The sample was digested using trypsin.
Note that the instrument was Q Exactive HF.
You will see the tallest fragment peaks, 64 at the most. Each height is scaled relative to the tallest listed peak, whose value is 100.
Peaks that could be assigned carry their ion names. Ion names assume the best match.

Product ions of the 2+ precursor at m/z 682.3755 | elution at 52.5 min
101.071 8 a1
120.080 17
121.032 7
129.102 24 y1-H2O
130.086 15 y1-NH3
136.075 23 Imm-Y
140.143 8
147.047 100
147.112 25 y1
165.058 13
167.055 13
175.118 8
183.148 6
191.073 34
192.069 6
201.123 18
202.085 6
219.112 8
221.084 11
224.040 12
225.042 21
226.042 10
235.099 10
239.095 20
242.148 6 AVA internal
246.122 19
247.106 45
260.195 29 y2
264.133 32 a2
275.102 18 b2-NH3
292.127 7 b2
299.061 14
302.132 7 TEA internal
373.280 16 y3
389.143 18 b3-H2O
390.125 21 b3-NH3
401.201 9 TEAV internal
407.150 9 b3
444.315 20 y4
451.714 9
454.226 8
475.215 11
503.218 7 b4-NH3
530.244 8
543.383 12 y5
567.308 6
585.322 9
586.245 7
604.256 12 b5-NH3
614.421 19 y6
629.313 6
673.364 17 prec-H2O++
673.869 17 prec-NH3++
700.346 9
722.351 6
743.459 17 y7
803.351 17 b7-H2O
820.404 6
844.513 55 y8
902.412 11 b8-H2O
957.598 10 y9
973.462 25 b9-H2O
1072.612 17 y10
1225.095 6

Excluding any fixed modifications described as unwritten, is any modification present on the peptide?
No modifications to list.

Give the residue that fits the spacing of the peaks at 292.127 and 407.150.
Delta = 115.023; match: aspartate (D) (residue mass 115.027).

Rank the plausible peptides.
QYDITEAVALLK [very strong, 99%]

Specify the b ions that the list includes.
b2 and b3.